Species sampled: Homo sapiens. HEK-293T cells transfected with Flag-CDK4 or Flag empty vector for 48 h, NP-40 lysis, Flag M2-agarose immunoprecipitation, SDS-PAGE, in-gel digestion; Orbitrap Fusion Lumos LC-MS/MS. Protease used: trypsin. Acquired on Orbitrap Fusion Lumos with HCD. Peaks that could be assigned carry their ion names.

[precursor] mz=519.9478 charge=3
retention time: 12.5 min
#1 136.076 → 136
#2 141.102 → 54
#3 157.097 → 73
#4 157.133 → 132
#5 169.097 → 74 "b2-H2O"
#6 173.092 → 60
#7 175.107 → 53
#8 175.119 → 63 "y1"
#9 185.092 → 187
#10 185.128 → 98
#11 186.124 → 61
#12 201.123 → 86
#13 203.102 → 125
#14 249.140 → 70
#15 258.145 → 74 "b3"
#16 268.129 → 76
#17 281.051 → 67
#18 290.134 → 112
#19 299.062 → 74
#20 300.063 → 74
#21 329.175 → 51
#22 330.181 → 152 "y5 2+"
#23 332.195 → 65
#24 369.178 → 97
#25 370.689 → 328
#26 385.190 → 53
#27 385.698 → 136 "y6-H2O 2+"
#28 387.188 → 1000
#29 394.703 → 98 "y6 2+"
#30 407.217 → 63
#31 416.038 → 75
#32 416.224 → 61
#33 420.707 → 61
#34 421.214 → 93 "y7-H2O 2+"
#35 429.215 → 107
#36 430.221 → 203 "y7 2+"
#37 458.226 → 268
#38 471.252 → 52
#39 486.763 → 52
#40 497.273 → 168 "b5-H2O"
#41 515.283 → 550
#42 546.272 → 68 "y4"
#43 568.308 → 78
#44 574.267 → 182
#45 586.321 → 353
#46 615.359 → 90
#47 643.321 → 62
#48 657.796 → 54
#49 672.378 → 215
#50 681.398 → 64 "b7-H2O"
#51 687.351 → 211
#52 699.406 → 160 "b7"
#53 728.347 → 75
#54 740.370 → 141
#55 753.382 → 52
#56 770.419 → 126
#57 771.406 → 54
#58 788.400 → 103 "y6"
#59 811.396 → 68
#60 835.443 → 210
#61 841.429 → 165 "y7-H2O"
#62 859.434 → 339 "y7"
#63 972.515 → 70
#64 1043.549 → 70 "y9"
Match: SVARTIAAELAE(cam)NR, 0.30
Observed mass: 1556.822 Da